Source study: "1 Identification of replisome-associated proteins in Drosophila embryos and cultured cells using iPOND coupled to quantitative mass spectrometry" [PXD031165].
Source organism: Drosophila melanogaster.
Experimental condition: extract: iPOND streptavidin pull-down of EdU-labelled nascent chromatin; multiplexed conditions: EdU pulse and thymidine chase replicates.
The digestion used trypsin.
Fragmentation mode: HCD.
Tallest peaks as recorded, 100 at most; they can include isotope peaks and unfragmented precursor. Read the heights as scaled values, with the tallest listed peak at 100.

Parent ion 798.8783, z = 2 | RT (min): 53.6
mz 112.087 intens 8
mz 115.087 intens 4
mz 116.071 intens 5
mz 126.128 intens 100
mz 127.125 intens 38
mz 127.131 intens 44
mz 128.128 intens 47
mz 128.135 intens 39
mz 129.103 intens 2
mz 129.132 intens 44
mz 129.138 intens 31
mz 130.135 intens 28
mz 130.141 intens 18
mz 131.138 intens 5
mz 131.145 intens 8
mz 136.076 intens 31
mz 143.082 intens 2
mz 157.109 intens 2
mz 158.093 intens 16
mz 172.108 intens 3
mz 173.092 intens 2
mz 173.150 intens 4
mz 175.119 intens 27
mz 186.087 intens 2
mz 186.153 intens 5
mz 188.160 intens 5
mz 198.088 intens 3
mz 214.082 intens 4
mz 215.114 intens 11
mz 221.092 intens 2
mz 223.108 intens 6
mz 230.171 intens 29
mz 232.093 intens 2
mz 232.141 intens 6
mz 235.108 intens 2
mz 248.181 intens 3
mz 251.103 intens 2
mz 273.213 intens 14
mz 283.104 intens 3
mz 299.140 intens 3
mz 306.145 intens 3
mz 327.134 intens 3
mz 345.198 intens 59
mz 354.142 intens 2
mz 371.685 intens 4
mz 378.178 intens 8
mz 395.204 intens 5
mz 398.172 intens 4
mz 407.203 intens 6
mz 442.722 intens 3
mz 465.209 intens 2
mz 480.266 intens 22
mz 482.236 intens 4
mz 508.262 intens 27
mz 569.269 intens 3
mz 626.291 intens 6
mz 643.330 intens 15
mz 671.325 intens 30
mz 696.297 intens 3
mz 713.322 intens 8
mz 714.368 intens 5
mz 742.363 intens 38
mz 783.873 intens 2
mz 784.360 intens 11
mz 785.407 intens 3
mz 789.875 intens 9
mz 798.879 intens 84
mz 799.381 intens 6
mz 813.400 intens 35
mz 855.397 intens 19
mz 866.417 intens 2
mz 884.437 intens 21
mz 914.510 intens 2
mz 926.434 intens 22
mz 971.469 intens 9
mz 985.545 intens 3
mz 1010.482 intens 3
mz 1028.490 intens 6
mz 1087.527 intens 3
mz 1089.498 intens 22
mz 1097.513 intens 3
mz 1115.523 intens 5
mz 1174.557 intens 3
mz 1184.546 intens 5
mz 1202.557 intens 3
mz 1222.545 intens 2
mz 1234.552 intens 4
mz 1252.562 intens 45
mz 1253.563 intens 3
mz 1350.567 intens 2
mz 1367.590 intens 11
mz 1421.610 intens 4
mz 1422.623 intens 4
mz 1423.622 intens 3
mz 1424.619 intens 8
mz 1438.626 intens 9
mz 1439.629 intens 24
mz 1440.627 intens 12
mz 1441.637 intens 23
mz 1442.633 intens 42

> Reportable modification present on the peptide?
Yes. Modification entry: a TMT 6/10/11-plex tag on the N-terminus.

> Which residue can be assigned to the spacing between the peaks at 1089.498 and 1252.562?
Peak-to-peak difference 163.064; matches tyrosine (Y), residue mass 163.063.

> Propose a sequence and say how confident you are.
(tmt)-DYYAAASGSSYGR
Match confidence: 99%
Runners-up: none in contention

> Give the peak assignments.
| m/z | ion |
|---|---|
| 175.119 | y1 +R |
| 232.141 | y2 +G |
| 395.204 | y3 +Y |
| 482.236 | y4 +S |
| 569.269 | y5 +S |
| 626.291 | y6 +G |
| 713.322 | y7 +S |
| 784.360 | y8 +A |
| 855.397 | y9 +A |
| 926.434 | y10 +A |
| 1089.498 | y11 +Y |
| 1252.562 | y12 +Y |
| 345.198 | b1 +(tmt)-D |
| 508.262 | b2 +Y |
| 671.325 | b3 +Y |
| 742.363 | b4 +A |
| 813.400 | b5 +A |
| 884.437 | b6 +A |
| 971.469 | b7 +S |
| 1028.490 | b8 +G |
| 1115.523 | b9 +S |
| 1202.557 | b10 +S |
| 157.109 | y1-H2O |
| 158.093 | y1-NH3 |
| 215.114 | y2-NH3 |
| 378.178 | y3-NH3 |
| 465.209 | y4-NH3 |
| 696.297 | y7-NH3 |
| 1234.552 | y12-H2O |
| 1010.482 | b8-H2O |
| 1097.513 | b9-H2O |
| 1184.546 | b10-H2O |
| 480.266 | a2 |
| 643.330 | a3 |
| 714.368 | a4 |
| 785.407 | a5 |
| 1087.527 | a9 |
| 1174.557 | a10 |
| 789.875 | parent-H2O 2+ |
| 798.879 | parent 2+ |
| 115.087 | int(AA-CO) |
| 143.082 | int(AA) |
| 214.082 | int(SGS-H2O) |
| 221.092 | int(YG) |
| 223.108 | int(SY-CO) |
| 232.093 | int(SGS) |
| 235.108 | int(YA) |
| 251.103 | int(SY) |
| 299.140 | int(YY-CO) |
| 306.145 | int(YAA) |
| 327.134 | int(YY) |
| 398.172 | int(YYA) |
| 112.087 | imm R-NH3 |
| 136.076 | imm Y |
| 230.171 | tag ion |
| 126.128 | reporter ion |
| 127.125 | reporter ion |
| 127.131 | reporter ion |
| 128.128 | reporter ion |
| 128.135 | reporter ion |
| 129.132 | reporter ion |
| 129.138 | reporter ion |
| 130.135 | reporter ion |
| 130.141 | reporter ion |
| 131.138 | reporter ion |
| 131.145 | reporter ion |
| 799.381 | parent 2+ iso1 |
| 1253.563 | y12 iso1 |

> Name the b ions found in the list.
b1, b2, b3, b4, b5, b6, b7, b8, b9 and b10.

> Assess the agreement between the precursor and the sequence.
Since the calculated m/z is 798.8782, the error works out to +0.1 ppm.